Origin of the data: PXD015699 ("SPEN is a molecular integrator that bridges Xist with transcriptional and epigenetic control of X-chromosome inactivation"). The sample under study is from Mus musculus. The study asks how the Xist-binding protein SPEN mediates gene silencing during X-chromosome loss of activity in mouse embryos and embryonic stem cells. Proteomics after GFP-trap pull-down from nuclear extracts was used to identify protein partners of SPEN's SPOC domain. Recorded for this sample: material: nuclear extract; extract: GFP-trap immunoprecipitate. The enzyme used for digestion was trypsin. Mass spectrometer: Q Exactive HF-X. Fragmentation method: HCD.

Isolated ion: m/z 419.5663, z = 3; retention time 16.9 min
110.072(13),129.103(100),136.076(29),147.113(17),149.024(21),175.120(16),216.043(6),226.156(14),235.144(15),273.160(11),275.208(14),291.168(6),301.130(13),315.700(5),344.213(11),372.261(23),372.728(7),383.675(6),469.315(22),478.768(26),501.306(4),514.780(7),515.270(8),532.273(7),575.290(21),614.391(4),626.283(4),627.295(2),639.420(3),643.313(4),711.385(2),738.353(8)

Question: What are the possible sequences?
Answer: {"KEEQQLEPKK": "confident"}

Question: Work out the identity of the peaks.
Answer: y1-H2O = 129.103; y1 = 147.113; y2 = 275.208; y3 = 372.261; y4 = 501.306; y5 = 614.391; b5-NH3 = 626.283; b5 = 643.313

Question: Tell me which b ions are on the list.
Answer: b5.

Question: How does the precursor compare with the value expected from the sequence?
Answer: -0.1 ppm, based on a calculated m/z of 419.5663.

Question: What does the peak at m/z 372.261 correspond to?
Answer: m/z 372.261 corresponds to y3, i.e. the last 3 residues (PKK), charge 1+.